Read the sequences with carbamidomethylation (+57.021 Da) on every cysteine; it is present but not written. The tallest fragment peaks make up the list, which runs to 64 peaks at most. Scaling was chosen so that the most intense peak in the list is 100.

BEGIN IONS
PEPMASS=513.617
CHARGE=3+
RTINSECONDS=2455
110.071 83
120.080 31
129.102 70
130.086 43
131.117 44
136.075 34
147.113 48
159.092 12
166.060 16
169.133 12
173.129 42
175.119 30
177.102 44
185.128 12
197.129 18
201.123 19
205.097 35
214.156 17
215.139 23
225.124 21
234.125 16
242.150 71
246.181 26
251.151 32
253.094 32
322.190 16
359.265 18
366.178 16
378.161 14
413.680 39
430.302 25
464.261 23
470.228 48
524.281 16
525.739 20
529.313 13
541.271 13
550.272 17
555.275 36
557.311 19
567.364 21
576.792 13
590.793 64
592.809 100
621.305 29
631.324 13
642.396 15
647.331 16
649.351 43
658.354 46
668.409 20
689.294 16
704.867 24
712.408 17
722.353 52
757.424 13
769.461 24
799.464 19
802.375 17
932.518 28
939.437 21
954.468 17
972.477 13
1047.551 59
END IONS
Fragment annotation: {"immonium H": 110.071, "y1-H2O": 129.102, "y1-NH3": 130.086, "immonium Y": 136.075, "y1": 147.113, "int(AL)": 185.128, "a2": 214.156, "b2-NH3": 225.124, "b2": 242.150, "y2": 246.181, "int(IH)": 251.151, "int(HD)": 253.094, "int(HAL)": 322.190, "y3": 359.265, "int(IHD)": 366.178, "y4": 430.302, "y9++": 524.281, "b9++": 555.275, "y5": 567.364, "b10++": 590.793, "y10++": 592.809, "b11++": 647.331, "y11++": 649.351, "y6": 668.409, "y12-NH3++": 704.867, "y7": 769.461, "y8": 932.518, "b8-H2O": 954.468, "b8": 972.477, "y9": 1047.551}
Possible peptides:
#1 LQIHDYTTHALVK (0.99)
Modified residues: none; Backbone bonds with an ion: 11 of 12; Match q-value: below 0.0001; Protein match: Beta'-coat protein (TGME49_235020, S8GEA9); Organism: Toxoplasma gondii; Measured neutral mass: 1537.829 Da; Residues the ladder does not order: L1-Q2

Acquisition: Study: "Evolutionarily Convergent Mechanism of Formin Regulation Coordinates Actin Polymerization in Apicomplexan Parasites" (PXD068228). The sample comes from Toxoplasma gondii ME49. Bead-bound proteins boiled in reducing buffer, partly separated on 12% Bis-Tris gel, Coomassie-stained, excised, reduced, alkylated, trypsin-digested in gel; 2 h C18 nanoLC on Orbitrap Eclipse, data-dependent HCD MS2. The sample: strain: ME49; extract: in-gel tryptic digest. Digestion protease: trypsin. Instrument | Orbitrap Eclipse.